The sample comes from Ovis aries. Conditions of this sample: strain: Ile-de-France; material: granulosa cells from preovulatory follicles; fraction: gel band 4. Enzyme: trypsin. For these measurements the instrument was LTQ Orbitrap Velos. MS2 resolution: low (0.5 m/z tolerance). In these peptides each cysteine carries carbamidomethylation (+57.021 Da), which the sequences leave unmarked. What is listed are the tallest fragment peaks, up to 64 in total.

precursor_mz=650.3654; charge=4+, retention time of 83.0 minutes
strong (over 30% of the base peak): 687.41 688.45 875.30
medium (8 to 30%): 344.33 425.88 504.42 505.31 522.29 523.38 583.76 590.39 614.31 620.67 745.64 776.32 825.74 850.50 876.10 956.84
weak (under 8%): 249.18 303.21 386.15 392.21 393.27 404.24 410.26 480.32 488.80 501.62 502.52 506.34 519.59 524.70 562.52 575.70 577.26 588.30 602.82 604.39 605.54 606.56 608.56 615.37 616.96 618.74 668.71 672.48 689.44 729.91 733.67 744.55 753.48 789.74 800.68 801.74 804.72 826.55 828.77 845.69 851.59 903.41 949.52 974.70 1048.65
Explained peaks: {"303.21": "y2 +QR", "404.24": "y3 +T", "590.39": "y4 +W", "687.41": "y5 +P", "344.33": "y5^2", "850.50": "y6 +Y", "425.88": "y6^2", "949.52": "y7 +V", "1048.65": "y8 +V", "744.55": "y12^2", "776.32": "b15^2", "825.74": "b16^2 +V", "875.30": "b17^2 +V", "583.76": "b17^3", "956.84": "b18^2 +Y", "688.45": "y5 iso1", "851.59": "y6 iso1"}
Putative peptide: VKVDEVGAEALGRLLVVYPWTQR
Confidence in the match: 90%
Mods: none | Formula: C119H192N32O33 | Mass error: -0.2 ppm | Cleavages seen: 8 of 22 | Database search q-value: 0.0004 | Measured neutral mass: 2597.432 Da